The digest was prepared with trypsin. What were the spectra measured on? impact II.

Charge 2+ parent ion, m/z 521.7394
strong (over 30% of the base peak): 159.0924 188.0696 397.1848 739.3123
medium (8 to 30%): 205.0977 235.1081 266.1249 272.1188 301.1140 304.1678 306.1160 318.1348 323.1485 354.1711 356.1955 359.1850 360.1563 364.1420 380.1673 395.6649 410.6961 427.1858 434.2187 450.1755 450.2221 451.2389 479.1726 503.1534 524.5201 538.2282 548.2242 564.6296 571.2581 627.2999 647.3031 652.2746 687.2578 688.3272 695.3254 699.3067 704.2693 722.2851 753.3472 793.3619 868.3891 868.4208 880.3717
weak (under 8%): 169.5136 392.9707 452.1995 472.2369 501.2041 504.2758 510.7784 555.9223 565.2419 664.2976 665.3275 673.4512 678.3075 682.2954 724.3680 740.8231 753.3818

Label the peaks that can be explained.
m/z 205.0977: y1 +W
m/z 304.1678: y2 +V
m/z 868.4208: y8
m/z 360.1563: b4
m/z 682.2954: b7 +GHQ
m/z 739.3123: b8 +G
m/z 664.2976: b7-H2O
m/z 722.2851: b8-NH3
m/z 410.6961: b9-H2O^2
m/z 159.0924: imm. W

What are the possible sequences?
SSNAGHQGVW (near certain)

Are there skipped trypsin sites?
No.

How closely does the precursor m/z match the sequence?
Using the theoretical m/z of 521.7387, one obtains an error of +1.4 ppm.

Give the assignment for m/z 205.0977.
The peak at m/z 205.0977 is y1: the last residue (W), charge 1+.